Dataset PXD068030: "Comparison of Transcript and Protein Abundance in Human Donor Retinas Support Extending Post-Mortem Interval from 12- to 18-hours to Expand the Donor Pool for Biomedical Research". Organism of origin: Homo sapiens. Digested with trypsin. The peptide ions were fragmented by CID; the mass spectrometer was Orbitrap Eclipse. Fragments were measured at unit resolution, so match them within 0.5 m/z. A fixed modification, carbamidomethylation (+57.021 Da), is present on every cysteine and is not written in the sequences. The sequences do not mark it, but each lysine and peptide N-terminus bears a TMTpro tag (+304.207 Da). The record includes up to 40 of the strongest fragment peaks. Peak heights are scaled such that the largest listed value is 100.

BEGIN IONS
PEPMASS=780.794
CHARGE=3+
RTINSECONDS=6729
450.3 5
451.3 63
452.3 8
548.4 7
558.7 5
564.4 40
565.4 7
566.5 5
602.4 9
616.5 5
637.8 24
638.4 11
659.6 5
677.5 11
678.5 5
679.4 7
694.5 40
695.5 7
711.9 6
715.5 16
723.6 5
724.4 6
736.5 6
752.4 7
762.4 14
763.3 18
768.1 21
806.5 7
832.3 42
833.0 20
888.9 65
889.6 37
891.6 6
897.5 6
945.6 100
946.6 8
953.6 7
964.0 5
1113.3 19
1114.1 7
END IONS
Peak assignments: y1 451.3, y1+i 452.3, y2 564.4, y2+i 565.4, b9(2+) 602.4, b10(2+) 637.8, y3 677.5, y3+i 678.5, b11(2+) 694.5, a5 762.4, b12(2+) 768.1, y4 806.5, b13(2+) or y12(2+) 832.3, b14(2+) 888.9, b15(2+) 945.6, y5 953.6
Likeliest peptide: TAEALNLDAALFELIK (prob. 90%)
Molecular formula: C95[13C]14H180N20[15N]4O31
Calculated monoisotopic mass: 2339.3597 Da
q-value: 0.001
Protein's organism: Homo sapiens